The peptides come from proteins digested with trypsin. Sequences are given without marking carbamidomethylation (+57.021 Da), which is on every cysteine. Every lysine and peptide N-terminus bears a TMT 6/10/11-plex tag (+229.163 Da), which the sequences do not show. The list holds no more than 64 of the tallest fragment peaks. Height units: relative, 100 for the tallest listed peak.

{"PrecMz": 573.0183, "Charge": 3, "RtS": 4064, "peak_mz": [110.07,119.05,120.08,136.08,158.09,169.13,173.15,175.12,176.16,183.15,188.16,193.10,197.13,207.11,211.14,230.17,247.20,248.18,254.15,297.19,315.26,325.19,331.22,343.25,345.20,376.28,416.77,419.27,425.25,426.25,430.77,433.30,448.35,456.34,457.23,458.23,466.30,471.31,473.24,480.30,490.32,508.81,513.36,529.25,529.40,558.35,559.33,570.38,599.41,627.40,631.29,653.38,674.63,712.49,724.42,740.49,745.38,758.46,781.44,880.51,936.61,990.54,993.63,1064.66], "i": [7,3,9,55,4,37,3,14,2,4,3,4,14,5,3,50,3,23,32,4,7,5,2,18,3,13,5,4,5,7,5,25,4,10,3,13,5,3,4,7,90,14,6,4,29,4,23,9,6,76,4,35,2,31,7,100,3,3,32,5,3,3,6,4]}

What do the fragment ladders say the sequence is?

Neutral mass 1716.033 Da (precursor m/z 573.0183, 3+).

In the y series, reading runs from the C-terminus and begins at water plus a proton (19.018):
y1 376.28: +357.26 = K(+229.16)
y2 433.30: +57.02 = G
y3 490.32: +57.02 = G
y4 653.38: +163.06 = Y
y5 724.42: +71.04 = A
y6 781.44: +57.02 = G
y7 880.51: +99.07 = V
Subtracting the last y ion from MH+: 836.53 = an unassigned stretch

From the N-terminus, the b series, with one proton (1.007) as its origin:
b1 343.25: +342.24 = L/I with the terminal +229.16
b2 456.34: +113.09 = L/I
b3 513.36: +57.02 = G
b4 570.38: +57.02 = G
b5 627.40: +57.02 = G
b6 740.49: +113.09 = L/I
b8 936.61: +196.12 = a gap that could be P + V
b9 993.63: +57.02 = G
b10 1064.66: +71.03 = A

Across the two ladders, b 740.49 to the complement of y 880.51: 97.05 = P

The matching peptide is IIGGGLPVGAYGGK; 1716.034 Da is its calculated mass. Telling L from I takes more than these masses.

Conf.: confident, 99%
Fragment ions: 376.28 y1; 433.30 y2; 490.32 y3; 653.38 y4; 724.42 y5; 781.44 y6; 880.51 y7; 343.25 b1; 456.34 b2; 513.36 b3; 570.38 b4; 627.40 b5; 740.49 b6; 936.61 b8; 993.63 b9; 1064.66 b10; 315.26 a1; 599.41 a5; 712.49 a6; 169.13 PV-CO internal; 183.15 LP-CO internal; 197.13 PV internal; 211.14 LP internal; 254.15 PVG internal; 325.19 GGLP internal; 136.08 Y immonium; 230.17 intact tag